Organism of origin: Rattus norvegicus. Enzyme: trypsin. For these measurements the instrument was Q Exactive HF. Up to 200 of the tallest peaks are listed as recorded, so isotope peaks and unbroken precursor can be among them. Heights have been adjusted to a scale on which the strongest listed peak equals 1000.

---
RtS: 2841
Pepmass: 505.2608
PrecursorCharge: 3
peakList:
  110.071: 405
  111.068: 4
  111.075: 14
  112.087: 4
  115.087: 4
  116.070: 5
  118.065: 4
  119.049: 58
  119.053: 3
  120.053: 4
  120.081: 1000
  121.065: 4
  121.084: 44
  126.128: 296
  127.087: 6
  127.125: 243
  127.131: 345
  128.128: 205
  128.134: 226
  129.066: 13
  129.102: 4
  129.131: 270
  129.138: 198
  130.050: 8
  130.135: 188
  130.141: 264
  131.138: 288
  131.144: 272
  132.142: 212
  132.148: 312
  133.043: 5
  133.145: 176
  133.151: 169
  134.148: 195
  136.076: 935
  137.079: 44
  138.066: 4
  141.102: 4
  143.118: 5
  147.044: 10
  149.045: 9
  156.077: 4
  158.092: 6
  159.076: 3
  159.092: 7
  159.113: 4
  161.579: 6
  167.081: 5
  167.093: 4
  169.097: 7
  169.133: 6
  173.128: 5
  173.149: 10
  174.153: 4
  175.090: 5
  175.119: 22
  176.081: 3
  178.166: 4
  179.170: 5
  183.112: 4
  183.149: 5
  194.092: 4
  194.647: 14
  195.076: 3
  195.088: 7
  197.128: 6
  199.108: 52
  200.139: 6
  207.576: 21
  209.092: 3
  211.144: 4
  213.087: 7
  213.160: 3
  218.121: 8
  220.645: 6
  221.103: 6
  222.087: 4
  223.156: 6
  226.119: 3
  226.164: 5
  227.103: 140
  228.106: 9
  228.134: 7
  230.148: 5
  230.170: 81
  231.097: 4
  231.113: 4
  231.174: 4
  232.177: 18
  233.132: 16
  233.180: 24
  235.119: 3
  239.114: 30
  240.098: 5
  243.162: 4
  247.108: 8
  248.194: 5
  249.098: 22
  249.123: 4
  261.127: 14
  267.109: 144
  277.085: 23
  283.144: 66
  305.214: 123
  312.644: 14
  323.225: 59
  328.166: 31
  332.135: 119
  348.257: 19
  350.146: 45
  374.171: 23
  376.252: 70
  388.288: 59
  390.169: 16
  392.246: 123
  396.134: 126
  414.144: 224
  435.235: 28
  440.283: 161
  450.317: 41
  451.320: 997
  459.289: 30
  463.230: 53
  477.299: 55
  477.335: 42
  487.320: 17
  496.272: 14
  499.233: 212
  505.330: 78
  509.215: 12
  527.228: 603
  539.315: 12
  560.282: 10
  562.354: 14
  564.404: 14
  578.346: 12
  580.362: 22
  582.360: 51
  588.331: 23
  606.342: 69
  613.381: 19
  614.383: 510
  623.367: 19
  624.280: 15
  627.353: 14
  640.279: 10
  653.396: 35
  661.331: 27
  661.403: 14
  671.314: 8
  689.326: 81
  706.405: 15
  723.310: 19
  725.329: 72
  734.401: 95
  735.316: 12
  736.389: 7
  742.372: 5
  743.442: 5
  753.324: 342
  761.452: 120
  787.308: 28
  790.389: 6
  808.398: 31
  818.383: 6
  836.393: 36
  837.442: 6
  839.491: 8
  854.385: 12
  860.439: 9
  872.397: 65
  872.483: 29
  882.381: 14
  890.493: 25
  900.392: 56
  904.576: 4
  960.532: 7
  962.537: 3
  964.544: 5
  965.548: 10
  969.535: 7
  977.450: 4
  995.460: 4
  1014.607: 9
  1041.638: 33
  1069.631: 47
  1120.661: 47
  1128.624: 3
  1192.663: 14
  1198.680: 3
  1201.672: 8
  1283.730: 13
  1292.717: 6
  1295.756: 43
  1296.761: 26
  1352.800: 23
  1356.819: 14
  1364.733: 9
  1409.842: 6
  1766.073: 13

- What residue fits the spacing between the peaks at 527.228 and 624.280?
  Here the gap is 97.052, a match for proline (P) with its residue mass of 97.053.

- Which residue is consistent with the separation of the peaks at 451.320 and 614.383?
  Subtraction gives 163.063, which matches the residue mass of tyrosine (Y) (163.063).

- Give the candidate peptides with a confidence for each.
  HEM[Oxidation]LPEFYK[TMTpro]
Assignment confidence: 99%

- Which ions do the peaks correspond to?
  451.320: y1 +K[TMTpro] | 226.164: y1(2+) | 614.383: y2 +Y | 761.452: y3 +F | 890.493: y4 +E | 267.109: b2 +HE | 414.144: b3 +M[Oxidation] | 207.576: b3(2+) | 527.228: b4 +L | 624.280: b5 +P | 312.644: b5(2+) | 753.324: b6 +E | 900.392: b7 +F | 743.442: y3-18 | 872.483: y4-18 | 969.535: y5-18 | 249.098: b2-18 | 350.146: b3-64 | 396.134: b3-18 | 463.230: b4-64 | 509.215: b4-18 | 560.282: b5-64 | 689.326: b6-64 | 735.316: b6-18 | 836.393: b7-64 | 882.381: b7-18 | 239.114: a2 | 499.233: a4 | 725.329: a6 | 872.397: a7 | 183.149: int LP-28 | 199.108: int PE-28 | 209.092: int PE-18 | 211.144: int LP | 227.103: int PE | 233.132: int M[Oxidation]L-28 | 261.127: int M[Oxidation]L | 277.085: int EM[Oxidation] | 374.171: int PEF | 390.169: int EM[Oxidation]L | 110.071: H immonium | 120.081: F immonium | 136.076: Y immonium | 305.214: intact tag | 126.128: tag reporter | 127.125: tag reporter | 127.131: tag reporter | 128.128: tag reporter | 128.134: tag reporter | 129.131: tag reporter | 129.138: tag reporter | 130.135: tag reporter | 130.141: tag reporter | 131.138: tag reporter | 131.144: tag reporter | 132.142: tag reporter | 132.148: tag reporter | 133.145: tag reporter | 133.151: tag reporter | 134.148: tag reporter | 111.075: H immonium 13C | 121.084: F immonium 13C | 137.079: Y immonium 13C | 228.106: int PE 13C

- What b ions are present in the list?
  b2, b3, b4, b5, b6 and b7.